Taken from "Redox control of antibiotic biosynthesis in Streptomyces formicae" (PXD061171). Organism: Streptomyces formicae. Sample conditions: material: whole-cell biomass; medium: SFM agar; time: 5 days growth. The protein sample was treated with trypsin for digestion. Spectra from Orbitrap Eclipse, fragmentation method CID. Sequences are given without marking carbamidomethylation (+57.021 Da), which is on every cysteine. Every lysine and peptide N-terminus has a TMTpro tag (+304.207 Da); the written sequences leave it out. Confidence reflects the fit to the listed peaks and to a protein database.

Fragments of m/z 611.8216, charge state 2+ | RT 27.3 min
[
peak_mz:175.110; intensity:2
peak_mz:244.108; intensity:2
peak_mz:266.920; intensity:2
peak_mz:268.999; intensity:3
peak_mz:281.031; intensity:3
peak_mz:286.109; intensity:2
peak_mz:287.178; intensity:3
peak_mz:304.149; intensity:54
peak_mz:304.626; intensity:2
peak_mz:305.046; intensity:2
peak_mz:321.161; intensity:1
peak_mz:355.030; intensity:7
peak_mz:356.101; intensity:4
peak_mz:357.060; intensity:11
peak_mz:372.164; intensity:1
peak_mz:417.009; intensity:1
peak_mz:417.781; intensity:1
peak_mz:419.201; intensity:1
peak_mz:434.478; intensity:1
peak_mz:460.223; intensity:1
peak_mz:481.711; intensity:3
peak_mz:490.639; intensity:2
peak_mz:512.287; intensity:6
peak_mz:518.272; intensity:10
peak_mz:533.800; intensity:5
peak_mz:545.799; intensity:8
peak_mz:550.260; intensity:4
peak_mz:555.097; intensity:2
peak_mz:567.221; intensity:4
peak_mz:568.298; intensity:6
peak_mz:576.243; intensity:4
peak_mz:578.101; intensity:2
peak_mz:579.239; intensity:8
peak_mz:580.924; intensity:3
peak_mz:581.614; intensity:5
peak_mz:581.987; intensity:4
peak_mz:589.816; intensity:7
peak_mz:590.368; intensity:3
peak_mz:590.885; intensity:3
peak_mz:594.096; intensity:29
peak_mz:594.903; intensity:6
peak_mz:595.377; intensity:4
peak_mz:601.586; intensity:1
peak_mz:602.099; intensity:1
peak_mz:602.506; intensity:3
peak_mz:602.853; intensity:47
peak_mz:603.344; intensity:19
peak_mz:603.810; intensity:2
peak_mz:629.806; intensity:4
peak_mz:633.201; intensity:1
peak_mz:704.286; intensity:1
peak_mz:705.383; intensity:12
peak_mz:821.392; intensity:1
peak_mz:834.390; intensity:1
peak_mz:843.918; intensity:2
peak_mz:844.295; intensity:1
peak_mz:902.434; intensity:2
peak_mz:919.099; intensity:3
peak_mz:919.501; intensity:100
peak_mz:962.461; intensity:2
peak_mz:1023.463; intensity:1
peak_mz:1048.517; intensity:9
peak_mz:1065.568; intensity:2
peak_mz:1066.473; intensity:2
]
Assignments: {"y(3) +DER": 419.201, "y(4) +V": 518.272, "b(2) +RE": 590.368, "b(3) +D": 705.383, "b(5) +VD": 919.501, "b(6) +E": 1048.517, "b(5)-NH3": 902.434}
Best match: REDVDER, 0.95
Mods: only the fixed ones
Monoisotopic mass: 1221.6274 Da
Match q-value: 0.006
From protein: Alpha,alpha-trehalose-phosphate synthase [UDP-forming] (KY5_3675, A0A291QB44)
Species: Streptomyces formicae